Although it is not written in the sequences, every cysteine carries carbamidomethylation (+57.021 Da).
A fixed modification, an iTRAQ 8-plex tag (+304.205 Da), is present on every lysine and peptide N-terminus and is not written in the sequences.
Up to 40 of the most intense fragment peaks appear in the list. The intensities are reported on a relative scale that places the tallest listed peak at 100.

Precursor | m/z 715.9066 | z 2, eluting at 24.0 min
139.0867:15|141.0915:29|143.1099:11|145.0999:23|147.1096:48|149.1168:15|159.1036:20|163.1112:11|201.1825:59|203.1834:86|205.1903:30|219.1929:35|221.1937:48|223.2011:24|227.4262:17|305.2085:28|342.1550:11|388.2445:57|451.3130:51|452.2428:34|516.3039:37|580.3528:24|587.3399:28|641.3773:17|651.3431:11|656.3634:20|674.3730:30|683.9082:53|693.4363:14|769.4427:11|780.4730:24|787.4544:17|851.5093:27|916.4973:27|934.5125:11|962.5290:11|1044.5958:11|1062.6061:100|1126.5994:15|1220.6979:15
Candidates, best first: {"M[Oxidation]QASIEK": 0.99}
Formula: C47[13C]14H107N15[15N]2O19S
Precursor error: -5.2 ppm
Intensity explained: 36%
Neutral mass: 1429.799 Da
Residues the ladder does not order: none
Annotation: 451.3130 -> y1+ +K, 580.3528 -> y2+ +E, 693.4363 -> y3+ +I, 780.4730 -> y4+ +S, 851.5093 -> y5+ +A, 452.2428 -> b1+ +M[Oxidation], 651.3431 -> b3+ +QA, 962.5290 -> y6-NH3+, 516.3039 -> b2-CH4SO+, 587.3399 -> b3-CH4SO+, 674.3730 -> b4-CH4SO+, 787.4544 -> b5-CH4SO+, 916.4973 -> b6-CH4SO+, 683.9082 -> precursor-CH4SO++, 305.2085 -> cleaved tag

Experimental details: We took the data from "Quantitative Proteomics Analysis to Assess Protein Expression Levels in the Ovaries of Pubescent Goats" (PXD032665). The material is from Capra hircus. The sample: strain: Anhui white goat; material: ovary; itraq mix: prepubertal and pubertal ovaries. Proteins were subjected to digestion with trypsin. Spectrometer: Q Exactive HF.